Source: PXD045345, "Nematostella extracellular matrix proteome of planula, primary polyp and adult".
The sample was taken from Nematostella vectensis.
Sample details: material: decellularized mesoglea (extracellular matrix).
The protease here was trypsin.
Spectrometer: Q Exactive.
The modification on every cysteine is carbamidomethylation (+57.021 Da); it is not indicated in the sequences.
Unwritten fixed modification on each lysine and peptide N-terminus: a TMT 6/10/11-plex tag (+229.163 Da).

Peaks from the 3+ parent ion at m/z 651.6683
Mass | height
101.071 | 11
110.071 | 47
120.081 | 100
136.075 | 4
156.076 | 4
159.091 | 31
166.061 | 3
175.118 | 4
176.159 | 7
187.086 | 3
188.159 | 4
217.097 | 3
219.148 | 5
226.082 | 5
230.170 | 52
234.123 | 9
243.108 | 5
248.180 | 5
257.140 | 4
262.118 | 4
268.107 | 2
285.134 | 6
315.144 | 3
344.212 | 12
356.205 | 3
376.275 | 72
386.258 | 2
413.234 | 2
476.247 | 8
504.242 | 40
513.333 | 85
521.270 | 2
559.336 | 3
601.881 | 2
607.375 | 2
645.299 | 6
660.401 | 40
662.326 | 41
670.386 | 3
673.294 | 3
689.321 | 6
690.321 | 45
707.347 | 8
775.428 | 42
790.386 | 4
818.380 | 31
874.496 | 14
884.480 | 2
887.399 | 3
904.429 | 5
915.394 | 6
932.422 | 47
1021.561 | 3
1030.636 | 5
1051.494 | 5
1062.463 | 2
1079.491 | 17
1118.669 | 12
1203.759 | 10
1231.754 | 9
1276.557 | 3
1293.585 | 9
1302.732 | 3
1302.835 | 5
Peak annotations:
101.071: imm(Q)
110.071: imm(H)
120.081: imm(F)
159.091: imm(W)
230.170: tag ion
234.123: int NF-CO
243.108: int QN
257.140: int FH-CO
262.118: int NF
285.134: int FH
315.144: int WQ
344.212: b1
376.275: y1
476.247: a2
504.242: b2
513.333: y2
660.401: y3
662.326: a3
673.294: b3-NH3
690.321: b3
775.428: y4
790.386: a4
818.380: b4
874.496: y5
904.429: a5
915.394: b5-NH3
932.422: b5
1021.561: y6
1051.494: a6
1062.463: b6-NH3
1079.491: b6
1276.557: b8-NH3
1293.585: b8
Rank 1: NCWQNFVDFHK
Est. probability: 0.99
Lower-ranked matches: none in contention
Molecular formula: C84[13C]8H131N21[15N]2O22S; Mass error: +3.2 ppm; Backbone bonds with an ion: 10 of 10; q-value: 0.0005; Measured neutral mass: 1951.983 Da